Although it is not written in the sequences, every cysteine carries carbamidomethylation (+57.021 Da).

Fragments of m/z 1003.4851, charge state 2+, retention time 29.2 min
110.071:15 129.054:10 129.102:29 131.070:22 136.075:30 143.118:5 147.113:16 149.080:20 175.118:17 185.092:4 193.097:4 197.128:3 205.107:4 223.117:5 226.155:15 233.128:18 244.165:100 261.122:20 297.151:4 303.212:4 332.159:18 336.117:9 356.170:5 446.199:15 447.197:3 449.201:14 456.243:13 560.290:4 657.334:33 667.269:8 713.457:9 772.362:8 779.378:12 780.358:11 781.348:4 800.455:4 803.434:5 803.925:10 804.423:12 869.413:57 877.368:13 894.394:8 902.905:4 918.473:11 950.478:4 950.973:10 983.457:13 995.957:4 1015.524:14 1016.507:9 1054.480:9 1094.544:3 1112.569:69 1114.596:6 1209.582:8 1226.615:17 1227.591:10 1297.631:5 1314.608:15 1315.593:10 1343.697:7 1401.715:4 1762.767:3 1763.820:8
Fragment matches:
y1: 147.113
y2: 244.165
y4: 456.243
y7: 804.423
y8: 918.473
y9: 1015.524
y10: 1112.569
y11: 1226.615
y14 2+: 779.378
b4: 449.201
b7: 780.358
b8: 894.394
y1-H2O: 129.102
y2-H2O: 226.155
y11-NH3: 1209.582
b8-NH3: 877.368
a2: 143.118
internal PY-CO: 233.128
internal PY: 261.122
internal PYA: 332.159
internal GYD: 336.117
internal PYAN: 446.199
internal PPNYGK: 657.334
Y immonium: 136.075
Possible identities:
* LGYDPYANPPNYGKPDPK (prob. 0.99)
Calculated mass: 2004.9581 Da | Share of listed intensity explained: 59% | Bond coverage: 9 of 17 | Source protein: Protein-tyrosine sulfotransferase 1 (TPST1, O60507) | Position in protein: 324-341 | Organism: Homo sapiens | Order taken from the database: L1-D4, P5-A7, Y12-K14, P15-D16

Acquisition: The sample originates from Homo sapiens. Conditions of this sample: run type: fraction series; strain: MHCC97H; material: cells; health: hepatocellular carcinoma; method: Q Exactive, data-dependent LC-MS/MS. Fragmented by HCD.